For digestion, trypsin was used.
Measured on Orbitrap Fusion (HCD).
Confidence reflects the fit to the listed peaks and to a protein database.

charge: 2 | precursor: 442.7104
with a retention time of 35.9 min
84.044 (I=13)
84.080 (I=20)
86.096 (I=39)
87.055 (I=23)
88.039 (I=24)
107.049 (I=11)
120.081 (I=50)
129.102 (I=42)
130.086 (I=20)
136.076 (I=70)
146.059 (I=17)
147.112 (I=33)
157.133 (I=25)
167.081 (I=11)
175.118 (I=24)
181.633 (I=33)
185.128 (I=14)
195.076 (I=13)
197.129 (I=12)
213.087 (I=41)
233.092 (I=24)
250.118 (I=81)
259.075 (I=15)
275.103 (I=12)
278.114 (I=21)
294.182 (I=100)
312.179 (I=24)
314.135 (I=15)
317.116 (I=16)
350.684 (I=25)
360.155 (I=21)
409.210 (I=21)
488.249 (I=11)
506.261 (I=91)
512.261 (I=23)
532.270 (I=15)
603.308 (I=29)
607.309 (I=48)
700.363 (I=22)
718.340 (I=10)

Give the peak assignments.
- y1, 147.112
- y2, 294.182
- y3, 409.210
- y4, 506.261
- y5, 607.309
- b2, 278.114
- y1-H2O, 129.102
- y1-NH3, 130.086
- y4-H2O, 488.249
- a1, 87.055
- a2, 250.118
- int(PD), 213.087
- int(TPD), 314.135
- int(PDF), 360.155
- imm K-NH3, 84.080
- imm D, 88.039
- imm F, 120.081
- imm Y, 136.076

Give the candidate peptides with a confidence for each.
NYTPDFK - 99%

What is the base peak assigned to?
The identity of the m/z 294.182 peak is y2: the last 2 residues (FK), charge 1+.

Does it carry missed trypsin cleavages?
None were missed.

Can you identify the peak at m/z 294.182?
The ion y2 accounts for m/z 294.182: the last 2 residues (FK), charge 1+.

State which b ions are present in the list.
b2.